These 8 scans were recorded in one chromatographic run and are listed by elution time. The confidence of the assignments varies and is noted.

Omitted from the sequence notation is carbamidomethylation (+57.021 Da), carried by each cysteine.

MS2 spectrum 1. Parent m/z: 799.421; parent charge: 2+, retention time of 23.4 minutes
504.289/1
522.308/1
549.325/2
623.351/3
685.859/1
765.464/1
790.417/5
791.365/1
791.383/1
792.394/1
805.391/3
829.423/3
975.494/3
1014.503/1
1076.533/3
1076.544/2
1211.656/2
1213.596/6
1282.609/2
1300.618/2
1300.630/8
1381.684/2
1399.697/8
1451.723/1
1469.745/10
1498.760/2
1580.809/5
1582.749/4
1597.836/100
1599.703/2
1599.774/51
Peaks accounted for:
y6 805.39
y8 +GI 975.49
y9 +T 1076.53
y10 +H 1213.60
y11 +S 1300.63
y12 +V 1399.70
y13 +V 1498.76
b5 522.31
b6 +T 623.35
b11 1211.66
b13 +EE[-18.0106] 1451.72
y11-H2O 1282.61
y12-H2O 1381.68
b5-H2O 504.29
parent-H2O++ 790.42
parent 1597.84
Possible sequences:
* VVVSHTGIFRDEE[-18.0106]K - tentative, 40%
* VVVSHTGIFRDE[-18.0106]EK - tentative, 40%
* VVVSHTGIFRD[-18.0106]EEK - doubtful, 5%

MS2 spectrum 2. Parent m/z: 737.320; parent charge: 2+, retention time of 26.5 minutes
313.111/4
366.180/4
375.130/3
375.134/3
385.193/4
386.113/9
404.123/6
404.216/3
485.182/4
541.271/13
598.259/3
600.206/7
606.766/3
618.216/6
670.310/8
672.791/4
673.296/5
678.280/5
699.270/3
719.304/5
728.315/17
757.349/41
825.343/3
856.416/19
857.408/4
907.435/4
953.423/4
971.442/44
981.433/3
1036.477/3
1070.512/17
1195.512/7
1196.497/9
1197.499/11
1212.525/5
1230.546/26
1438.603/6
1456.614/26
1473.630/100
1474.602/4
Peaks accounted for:
y3 +QEK 404.22
y4 +H 541.27
y5 +E 670.31
y6 +S 757.35
y7 +V 856.42
y8 +D 971.44
y9 +V 1070.51
y10 +C 1230.55
y11++ +N 672.79
b3 +ENC 404.12
b5 +VD 618.22
y8-H2O 953.42
y10-H2O 1212.53
y10-H2O++ 606.77
b3-H2O 386.11
b4-H2O 485.18
b5-H2O 600.21
b6-H2O 699.27
parent-H2O++ 728.32
parent 1473.63
int. CVD 375.13
y11++ iso1 673.30
Possible sequences:
* ENCVDVSEHQEK - confident, 99%
Chemical formula: C58H92N18O25S; Explained intensity: 76%; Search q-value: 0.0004

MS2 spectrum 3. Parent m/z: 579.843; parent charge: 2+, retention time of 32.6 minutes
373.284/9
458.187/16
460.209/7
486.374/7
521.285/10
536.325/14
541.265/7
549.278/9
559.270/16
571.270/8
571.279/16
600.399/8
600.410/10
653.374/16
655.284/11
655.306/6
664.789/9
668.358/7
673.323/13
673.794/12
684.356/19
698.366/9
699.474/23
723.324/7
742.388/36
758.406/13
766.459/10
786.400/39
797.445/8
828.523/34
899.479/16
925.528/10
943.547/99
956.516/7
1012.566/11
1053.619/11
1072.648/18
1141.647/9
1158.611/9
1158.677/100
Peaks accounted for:
y3 +LLK 373.28
y4 +I 486.37
y5 +N 600.41
y6 +V 699.47
y7 +E 828.52
y8 +D 943.55
y9++ +K 536.33
b4 460.21
b5 +V 559.27
b6 +N 673.32
b7 +I 786.40
b8 +L 899.48
b9 +L 1012.57
y8-H2O 925.53
y9-H2O 1053.62
b5-H2O 541.27
b6-H2O 655.31
a7 758.41
parent 1158.68
int. DEVN 458.19
Possible sequences:
* SKDEVNILLK - confident, 99%
Chemical formula: C51H91N13O17; Explained intensity: 66%; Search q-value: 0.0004

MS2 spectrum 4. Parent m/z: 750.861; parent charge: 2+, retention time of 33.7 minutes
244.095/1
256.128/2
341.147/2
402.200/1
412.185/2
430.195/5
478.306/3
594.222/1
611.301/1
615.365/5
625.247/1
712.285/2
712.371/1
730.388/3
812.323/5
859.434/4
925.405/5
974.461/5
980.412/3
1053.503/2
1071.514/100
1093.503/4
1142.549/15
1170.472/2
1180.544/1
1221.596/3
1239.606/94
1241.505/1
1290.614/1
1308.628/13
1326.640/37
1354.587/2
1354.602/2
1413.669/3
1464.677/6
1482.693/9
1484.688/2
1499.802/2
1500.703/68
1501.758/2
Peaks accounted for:
y4 478.31
y5 +H 615.37
y6 +D 730.39
y7 +E 859.43
y8 +D 974.46
y9 +P 1071.51
y10 +A 1142.55
y11 +P 1239.61
y12 +S 1326.64
y13 +S 1413.67
b5 430.20
b11 1170.47
b12 +A 1241.51
b13 +I 1354.59
y9-H2O 1053.50
y11-H2O 1221.60
y11-H2O++ 611.30
y12-H2O 1308.63
b3-H2O 244.10
b4-H2O 341.15
b5-H2O 412.19
a5 402.20
parent 1500.70
int. SPA 256.13
int. PAPDED 625.25
Possible sequences:
* SSSPAPDEDHFAIK - confident, 99%
Chemical formula: C65H97N17O24; Explained intensity: 89%; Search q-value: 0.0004

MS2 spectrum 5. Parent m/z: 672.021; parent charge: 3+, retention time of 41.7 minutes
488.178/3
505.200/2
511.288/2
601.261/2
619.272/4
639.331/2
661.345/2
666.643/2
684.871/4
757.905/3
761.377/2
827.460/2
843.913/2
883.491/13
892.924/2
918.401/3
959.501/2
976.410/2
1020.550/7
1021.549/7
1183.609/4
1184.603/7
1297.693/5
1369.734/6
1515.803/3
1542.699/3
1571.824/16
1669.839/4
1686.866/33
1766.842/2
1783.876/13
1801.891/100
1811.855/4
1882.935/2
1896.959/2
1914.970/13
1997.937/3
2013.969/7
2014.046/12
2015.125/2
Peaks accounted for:
y8 883.49
y9 +H 1020.55
y10 +Y 1183.61
y13++ +FAI 757.91
y14 +G 1571.82
y15 +N[+0.9840] 1686.87
y15++ 843.91
y16 +D 1801.89
y17 +I 1914.97
y15-NH3 1669.84
y16-H2O 1783.88
y16-NH3++ 892.92
y17-H2O 1896.96
y9 iso1 1021.55
y10 iso1 1184.60
Possible sequences:
* VIDN[+0.9840]GFAIYHGPINQNLK - tentative, 45%
* VIDNGFAIYHGPINQ[+0.9840]NLK - doubtful, 5%
* VIDNGFAIYHGPINQN[+0.9840]LK - doubtful, 5%

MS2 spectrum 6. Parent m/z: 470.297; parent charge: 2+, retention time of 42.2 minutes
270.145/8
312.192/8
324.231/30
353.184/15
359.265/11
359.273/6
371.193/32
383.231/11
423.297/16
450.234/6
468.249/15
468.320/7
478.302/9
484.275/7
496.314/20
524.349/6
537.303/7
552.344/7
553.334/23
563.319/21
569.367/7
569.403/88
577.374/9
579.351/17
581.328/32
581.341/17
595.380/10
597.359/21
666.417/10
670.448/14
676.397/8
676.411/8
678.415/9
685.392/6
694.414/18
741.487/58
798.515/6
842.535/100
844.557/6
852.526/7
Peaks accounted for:
y3 +IVK 359.27
y5 +PL 569.40
y6 +T 670.45
y7 +A 741.49
y8 +T 842.54
b3 +PTA 270.15
b4 +T 371.19
b5 +P 468.25
b6 +L 581.33
b7 +I 694.41
b4-H2O 353.18
b5-H2O 450.23
b6-H2O 563.32
b7-H2O 676.40
a6 553.33
a7 666.42
int. TPL 312.19
int. PLI 324.23
int. ATPL 383.23
int. PLIV 423.30
Possible sequences:
* PTATPLIVK - confident, 99%
Chemical formula: C44H78N10O12; Explained intensity: 73%; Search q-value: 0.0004

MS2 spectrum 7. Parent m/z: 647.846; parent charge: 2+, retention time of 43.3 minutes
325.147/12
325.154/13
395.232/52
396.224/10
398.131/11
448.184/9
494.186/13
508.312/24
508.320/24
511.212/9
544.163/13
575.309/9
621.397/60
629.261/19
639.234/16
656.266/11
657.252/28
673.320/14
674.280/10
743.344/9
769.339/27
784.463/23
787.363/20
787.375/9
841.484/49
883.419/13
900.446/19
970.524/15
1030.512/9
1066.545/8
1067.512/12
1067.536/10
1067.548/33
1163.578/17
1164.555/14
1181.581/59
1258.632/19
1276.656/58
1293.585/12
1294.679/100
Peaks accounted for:
y3 +FTK 395.23
y4 +I 508.31
y5 +L 621.40
y6 +Y 784.46
y7 +G 841.48
y8 +E 970.52
y10 +N[-17.0265]N 1181.58
b3 +LN[-17.0265]N 325.15
b5 +EG 511.21
b6 +Y 674.28
b7 +L 787.36
b8 +I 900.45
y9-H2O 1066.55
y9-NH3 1067.54
y10-H2O 1163.58
y10-NH3 1164.56
b5-NH3 494.19
b6-H2O 656.27
b6-NH3 657.25
b8-NH3 883.42
int. N[-17.0265]NEG 398.13
Possible sequences:
* LN[-17.0265]NEGYLIFTK - doubtful, 25%
* LNN[-17.0265]EGYLIFTK - doubtful, 15%

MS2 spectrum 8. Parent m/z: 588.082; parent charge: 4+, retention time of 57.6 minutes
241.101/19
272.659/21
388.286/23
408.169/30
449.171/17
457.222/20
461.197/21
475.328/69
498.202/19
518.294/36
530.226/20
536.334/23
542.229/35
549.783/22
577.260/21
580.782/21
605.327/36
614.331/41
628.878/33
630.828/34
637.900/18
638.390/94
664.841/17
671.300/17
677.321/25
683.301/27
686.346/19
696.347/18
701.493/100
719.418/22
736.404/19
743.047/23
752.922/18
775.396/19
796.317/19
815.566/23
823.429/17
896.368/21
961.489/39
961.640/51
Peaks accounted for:
y3 +IKK 388.29
y4 +S 475.33
y6 +LL 701.49
y8 +FI 961.64
y11++ +PSE 637.90
b5 605.33
b8 +LQN[+0.9840] 961.49
y11-H2O++ 628.88
int. IKEF 518.29
Possible sequences:
* SIKEFLQN[+0.9840]NPSEFILLSIKK - tentative, 45%
* SIKEFLQ[+0.9840]NNPSEFILLSIKK - doubtful, 30%
* SIKEFLQNN[+0.9840]PSEFILLSIKK - doubtful, 5%

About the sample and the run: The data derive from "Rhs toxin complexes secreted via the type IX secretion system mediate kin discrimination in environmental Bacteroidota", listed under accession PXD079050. This sample is of Chryseobacterium nematophagum origin. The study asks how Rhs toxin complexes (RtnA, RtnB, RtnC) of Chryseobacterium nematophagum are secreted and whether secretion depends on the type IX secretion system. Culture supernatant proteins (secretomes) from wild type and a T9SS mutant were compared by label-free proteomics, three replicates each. Protein digestion was performed with trypsin. For these measurements the instrument was timsTOF HT.